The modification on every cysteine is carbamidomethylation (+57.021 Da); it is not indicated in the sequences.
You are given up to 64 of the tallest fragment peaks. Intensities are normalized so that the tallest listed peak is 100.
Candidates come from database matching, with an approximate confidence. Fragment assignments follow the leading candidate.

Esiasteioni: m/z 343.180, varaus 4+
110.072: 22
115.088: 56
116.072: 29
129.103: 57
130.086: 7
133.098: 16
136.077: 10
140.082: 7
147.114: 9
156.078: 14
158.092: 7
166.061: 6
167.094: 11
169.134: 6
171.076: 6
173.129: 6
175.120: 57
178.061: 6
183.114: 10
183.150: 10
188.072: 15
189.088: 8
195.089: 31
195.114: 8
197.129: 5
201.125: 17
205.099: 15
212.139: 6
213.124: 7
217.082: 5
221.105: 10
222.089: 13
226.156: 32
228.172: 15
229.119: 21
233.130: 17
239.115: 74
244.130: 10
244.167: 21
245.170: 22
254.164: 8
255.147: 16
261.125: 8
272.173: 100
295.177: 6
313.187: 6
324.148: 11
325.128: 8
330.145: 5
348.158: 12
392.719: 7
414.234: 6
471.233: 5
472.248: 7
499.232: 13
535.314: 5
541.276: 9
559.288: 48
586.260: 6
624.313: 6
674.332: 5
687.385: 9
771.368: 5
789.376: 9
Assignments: 110.072 is imm H, 136.077 is imm Y, 158.092 is y1-NH3+, 175.120 is y1+, 221.105 is b2-H2O+, 239.115 is b2+, 254.164 is y2-H2O+, 255.147 is y2-NH3+, 272.173 is y2+, 295.177 is int SPK-H2O, 313.187 is int SPK, 330.145 is int PYS-H2O, 348.158 is int PYS, 392.719 is y7++, 472.248 is y4+, 499.232 is b4+, 541.276 is y5-H2O+, 559.288 is y5+, 586.260 is b5+, 687.385 is y6+
Best hit: THPYSPKSEAPR
Confidence in the match: 0.99
Mods: none
Monoisotopic mass: 1368.6786 Da
Explained intensity: 42%
Backbone bonds with an ion: 8 of 11
Taxon: Homo sapiens
Precursor neutral mass: 1368.691 Da

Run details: Sampled organism(s): Homo sapiens. Proteolysis was carried out with trypsin. Fragmentation used: HCD.